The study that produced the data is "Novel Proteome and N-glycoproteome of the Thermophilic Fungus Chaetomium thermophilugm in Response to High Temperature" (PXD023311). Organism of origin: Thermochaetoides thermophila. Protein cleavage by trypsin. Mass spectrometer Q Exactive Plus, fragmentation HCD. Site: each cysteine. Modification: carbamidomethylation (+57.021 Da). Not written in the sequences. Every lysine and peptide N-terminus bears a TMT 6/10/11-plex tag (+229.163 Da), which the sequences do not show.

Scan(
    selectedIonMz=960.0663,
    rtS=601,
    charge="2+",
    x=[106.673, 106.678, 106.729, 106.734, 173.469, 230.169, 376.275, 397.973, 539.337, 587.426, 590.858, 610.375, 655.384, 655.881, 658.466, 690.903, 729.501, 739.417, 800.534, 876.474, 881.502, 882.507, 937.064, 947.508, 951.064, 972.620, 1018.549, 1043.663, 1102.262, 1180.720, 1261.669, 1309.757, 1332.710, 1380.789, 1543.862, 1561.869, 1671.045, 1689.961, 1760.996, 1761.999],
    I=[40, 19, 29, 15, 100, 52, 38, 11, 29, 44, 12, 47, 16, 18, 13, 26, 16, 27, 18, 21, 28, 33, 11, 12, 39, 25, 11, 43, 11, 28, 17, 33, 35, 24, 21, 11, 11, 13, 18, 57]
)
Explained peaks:
intact tag	230.169
y1	376.275
y2	539.337
b1	587.426
b8^2	590.858
y3	610.375
b9^2	655.384
b9^2 M+1	655.881
b2	658.466
b10^2	690.903
b3	729.501
y4	739.417
b4	800.534
y5	876.474
y6	947.508
prec-18^2	951.064
b6	972.620
y7	1018.549
b7	1043.663
b8	1180.720
y10	1261.669
b9	1309.757
y11	1332.710
b10	1380.789
b11	1543.862
ID: KAAATAAHEAYK
Est. probability: 99%
PTMs: only the fixed ones | Precursor error: -3.4 ppm | Explained intensity: 62% | Backbone bonds with an ion: 11 of 11 | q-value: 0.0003 | Protein match: 14-3-3 domain-containing protein (CTHT_0054160, G0SBN0) | Position in protein: 143-154 | Organism: Chaetomium thermophilum | Neutral mass: 1918.118 Da